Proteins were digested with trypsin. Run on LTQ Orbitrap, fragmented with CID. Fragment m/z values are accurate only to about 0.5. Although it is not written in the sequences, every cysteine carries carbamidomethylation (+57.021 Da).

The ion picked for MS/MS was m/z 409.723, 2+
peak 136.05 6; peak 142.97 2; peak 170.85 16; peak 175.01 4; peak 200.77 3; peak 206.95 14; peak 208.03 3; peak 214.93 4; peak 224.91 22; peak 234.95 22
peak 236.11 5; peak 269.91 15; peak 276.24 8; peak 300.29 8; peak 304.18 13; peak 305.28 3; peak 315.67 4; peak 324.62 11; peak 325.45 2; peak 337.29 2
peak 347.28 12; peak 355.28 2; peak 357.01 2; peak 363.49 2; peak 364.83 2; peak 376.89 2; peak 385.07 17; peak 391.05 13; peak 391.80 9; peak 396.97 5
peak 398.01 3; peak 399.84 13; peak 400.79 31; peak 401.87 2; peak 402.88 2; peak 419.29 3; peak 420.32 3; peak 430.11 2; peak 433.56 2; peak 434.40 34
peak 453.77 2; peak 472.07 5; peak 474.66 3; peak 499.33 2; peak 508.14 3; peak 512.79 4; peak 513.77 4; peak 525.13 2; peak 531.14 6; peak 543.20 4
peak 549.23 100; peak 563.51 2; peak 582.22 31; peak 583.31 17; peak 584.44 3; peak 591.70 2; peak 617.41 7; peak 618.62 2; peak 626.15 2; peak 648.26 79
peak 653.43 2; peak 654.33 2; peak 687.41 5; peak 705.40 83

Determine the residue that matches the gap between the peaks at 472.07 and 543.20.
It works out to 71.13, which fits alanine (A) (residue mass 71.04).

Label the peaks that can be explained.
* 175.01 = y1
* 276.24 = y2
* 347.28 = y3
* 434.40 = y4
* 549.23 = y5
* 648.26 = y6
* 324.62 = y6++
* 705.40 = y7
* 170.85 = b2
* 269.91 = b3
* 385.07 = b4
* 472.07 = b5
* 543.20 = b6
* 531.14 = y5-H2O
* 687.41 = y7-H2O
* 142.97 = a2
* 400.79 = precursor-H2O++

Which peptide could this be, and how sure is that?
IGVDSATR (99%)

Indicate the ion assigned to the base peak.
The ion y5 gives the peak at m/z 549.23; it corresponds to the last 5 residues (DSATR), charge 1+.